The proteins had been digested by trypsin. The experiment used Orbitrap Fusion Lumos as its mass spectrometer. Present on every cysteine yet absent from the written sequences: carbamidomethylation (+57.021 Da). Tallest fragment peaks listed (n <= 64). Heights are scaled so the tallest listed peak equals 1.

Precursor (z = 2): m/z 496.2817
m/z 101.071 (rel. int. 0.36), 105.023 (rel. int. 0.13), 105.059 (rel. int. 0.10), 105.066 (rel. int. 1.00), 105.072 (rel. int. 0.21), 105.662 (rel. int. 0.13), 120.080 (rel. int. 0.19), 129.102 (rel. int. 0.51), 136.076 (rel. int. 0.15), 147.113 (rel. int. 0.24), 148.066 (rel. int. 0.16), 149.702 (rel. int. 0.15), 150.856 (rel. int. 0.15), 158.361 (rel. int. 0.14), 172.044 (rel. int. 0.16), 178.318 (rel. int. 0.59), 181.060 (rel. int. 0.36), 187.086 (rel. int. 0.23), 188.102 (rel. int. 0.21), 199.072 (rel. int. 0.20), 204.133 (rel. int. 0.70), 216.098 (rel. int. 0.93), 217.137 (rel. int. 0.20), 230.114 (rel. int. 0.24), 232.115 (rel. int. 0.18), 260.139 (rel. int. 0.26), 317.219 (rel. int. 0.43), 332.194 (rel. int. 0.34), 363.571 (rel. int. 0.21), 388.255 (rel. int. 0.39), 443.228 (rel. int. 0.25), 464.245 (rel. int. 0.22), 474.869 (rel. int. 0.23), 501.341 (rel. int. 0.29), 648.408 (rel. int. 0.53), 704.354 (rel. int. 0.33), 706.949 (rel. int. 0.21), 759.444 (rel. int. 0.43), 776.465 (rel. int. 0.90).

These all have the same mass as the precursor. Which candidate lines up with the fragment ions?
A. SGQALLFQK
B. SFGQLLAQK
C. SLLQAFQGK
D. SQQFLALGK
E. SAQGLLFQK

The answer is D. The matched b and y ions number 2 for A, 1 for B, 3 for C, 8 for D and 2 for E.

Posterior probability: 0.99
Fragment ions:
101.071	Q immonium
120.080	F immonium
129.102	y1-H2O
147.113	y1
188.102	a2
199.072	b2-NH3
204.133	y2
216.098	b2
317.219	y3
332.194	FLA internal
388.255	y4
501.341	y5
648.408	y6
759.444	y7-NH3
776.465	y7